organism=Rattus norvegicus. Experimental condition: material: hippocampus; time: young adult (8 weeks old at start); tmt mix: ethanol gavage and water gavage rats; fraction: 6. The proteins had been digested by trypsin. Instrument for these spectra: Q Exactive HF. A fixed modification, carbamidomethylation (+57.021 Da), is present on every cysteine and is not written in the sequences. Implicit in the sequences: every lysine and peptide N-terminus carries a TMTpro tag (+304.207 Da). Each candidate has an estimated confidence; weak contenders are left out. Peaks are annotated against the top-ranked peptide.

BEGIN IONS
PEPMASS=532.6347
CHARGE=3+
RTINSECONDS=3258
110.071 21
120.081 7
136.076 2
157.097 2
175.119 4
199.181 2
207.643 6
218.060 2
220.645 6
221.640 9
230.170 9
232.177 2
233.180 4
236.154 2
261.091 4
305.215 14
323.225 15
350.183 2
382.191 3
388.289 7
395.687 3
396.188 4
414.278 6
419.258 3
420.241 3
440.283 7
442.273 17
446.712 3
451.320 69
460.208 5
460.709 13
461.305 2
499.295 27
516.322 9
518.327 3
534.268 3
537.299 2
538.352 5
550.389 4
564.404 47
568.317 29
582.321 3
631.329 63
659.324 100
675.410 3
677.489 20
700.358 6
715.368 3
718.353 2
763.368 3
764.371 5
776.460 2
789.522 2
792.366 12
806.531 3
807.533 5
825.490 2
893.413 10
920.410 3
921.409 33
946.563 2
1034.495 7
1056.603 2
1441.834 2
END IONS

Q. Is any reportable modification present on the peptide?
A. None to report.

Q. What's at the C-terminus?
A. It is lysine (K).

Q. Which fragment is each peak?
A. 451.320: y1; 564.404: y2; 677.489: y3; 806.531: y4; 442.273: b1; 221.640: b1^2+; 499.295: b2; 659.324: b3; 395.687: b4^2+; 460.208: b5^2+; 414.278: a1; 631.329: a3; 218.060: internal GC; 261.091: internal ME; 110.071: imm. H; 305.215: whole tag

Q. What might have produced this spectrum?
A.
  HGCMELLK [99%]

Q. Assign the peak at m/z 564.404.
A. The signal at m/z 564.404 corresponds to y2, namely the last 2 residues (LK), charge 1+.